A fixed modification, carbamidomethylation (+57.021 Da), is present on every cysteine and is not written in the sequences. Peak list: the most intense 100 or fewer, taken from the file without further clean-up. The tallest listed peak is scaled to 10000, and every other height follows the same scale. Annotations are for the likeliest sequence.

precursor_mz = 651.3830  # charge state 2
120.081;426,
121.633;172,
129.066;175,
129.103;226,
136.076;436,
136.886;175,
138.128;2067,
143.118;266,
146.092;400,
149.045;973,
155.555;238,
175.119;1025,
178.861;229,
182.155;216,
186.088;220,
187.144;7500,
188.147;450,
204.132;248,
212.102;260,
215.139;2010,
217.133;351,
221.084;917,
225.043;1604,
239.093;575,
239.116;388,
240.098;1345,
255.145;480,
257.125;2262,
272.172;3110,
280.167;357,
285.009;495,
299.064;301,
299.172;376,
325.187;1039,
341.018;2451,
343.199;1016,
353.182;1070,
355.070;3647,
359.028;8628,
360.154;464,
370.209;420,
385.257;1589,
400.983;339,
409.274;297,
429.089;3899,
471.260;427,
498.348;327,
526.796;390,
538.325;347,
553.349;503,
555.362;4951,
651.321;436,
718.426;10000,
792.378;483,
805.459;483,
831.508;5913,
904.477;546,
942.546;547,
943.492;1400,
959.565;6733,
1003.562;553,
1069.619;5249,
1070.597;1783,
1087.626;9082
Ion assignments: 136.076: immonium Y, 175.119: y1, 187.144: a2, 188.147: a2+i, 215.139: b2, 255.145: y2-17, 257.125: int(QQ), 272.172: y2, 325.187: b3-18, 343.199: b3, 370.209: int(IQQ), 385.257: y3, 471.260: b4, 498.348: y4, 555.362: y5, 718.426: y6, 831.508: y7, 942.546: y8-17, 959.565: y8, 1070.597: y9-17, 1087.626: y9
Putative peptide: TIQQLYGIIPR 99%
Chemical formula: C60H100N16O16
Theoretical neutral mass: 1300.7503 Da
Error: +0.9 ppm
Share of listed intensity explained: 58%
Cleavages seen: 9 of 10
From protein: Vacuolar protein sorting-associated protein 33A (LOC113502835, A0A7E5WHX5)
Neutral mass: 1300.751 Da
Residues the ladder does not order: T1-I2

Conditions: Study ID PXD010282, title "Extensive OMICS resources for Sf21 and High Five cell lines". Species in the dataset: Spodoptera frugiperda and Trichoplusia ni. The sample: strain: High Five; material: cells; extract: tryptic peptides, high pH reversed-phase prefractionated; method: MaxQuant Andromeda peak list, HCD FTMS. Digestion protease: trypsin. Fragment peaks have been charge-reduced to 1+ wherever their charge could be determined.